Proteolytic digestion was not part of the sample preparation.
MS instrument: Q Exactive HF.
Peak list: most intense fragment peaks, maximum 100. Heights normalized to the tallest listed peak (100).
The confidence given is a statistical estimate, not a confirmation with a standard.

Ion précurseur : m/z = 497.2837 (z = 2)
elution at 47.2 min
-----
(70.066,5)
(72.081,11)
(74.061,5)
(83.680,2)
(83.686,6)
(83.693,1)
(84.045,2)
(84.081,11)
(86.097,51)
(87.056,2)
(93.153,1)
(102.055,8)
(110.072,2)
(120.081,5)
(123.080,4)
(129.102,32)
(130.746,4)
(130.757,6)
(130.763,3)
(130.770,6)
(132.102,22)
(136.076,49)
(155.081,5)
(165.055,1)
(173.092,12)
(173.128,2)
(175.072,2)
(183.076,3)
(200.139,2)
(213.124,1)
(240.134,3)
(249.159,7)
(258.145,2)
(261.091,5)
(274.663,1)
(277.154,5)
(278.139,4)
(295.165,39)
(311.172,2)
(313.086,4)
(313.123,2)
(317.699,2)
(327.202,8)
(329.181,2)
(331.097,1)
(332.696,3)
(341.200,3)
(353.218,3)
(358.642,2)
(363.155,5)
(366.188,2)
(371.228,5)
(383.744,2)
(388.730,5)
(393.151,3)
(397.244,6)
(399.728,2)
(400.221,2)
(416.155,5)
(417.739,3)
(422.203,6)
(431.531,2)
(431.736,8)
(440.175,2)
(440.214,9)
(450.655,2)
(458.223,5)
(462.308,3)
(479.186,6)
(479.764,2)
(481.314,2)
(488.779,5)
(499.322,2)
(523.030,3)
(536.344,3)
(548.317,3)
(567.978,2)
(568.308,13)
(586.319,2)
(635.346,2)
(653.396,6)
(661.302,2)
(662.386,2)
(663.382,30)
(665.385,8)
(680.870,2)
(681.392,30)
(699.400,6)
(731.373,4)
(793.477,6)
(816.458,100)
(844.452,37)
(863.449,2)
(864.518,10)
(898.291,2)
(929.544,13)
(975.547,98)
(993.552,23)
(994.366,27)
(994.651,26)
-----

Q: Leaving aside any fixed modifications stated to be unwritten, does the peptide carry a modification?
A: No, there is none to report.

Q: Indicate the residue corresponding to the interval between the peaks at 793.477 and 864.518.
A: Gap of 71.041 observed, consistent with residue mass 71.037 for alanine (A).

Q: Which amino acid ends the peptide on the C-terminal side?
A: L/I, leucine or isoleucine.

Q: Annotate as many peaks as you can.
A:
132.10  y1
295.17  y2
536.34  y4
665.39  y5
793.48  y6
397.24  y6++
864.52  y7
329.18  b3
458.22  b4
586.32  b5
699.40  b6
431.74  b7++
277.15  y2-H2O
388.73  y6-NH3++
183.08  b2-H2O
311.17  b3-H2O
440.21  b4-H2O
568.31  b5-H2O
681.39  b6-H2O
341.20  b6-H2O++
844.45  b7-H2O
102.06  a1
173.09  a2
353.22  internal EKI-H2O
371.23  internal EKI
499.32  internal KEKI
84.05  imm(E-H2O)
84.08  imm(K-NH3)
86.10  imm(L/I)
136.08  imm(Y)

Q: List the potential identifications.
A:
* EAKEKIYL, very high

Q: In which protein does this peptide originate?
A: Leucine--tRNA ligase, cytoplasmic (LARS1, Q9P2J5), residues 462 to 469.

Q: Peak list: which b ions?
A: b3, b4, b5, b6 and b7.

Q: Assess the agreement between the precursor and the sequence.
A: The computed m/z is 497.2844; the error is therefore -1.4 ppm.

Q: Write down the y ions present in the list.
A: y1, y2, y4, y5, y6 and y7.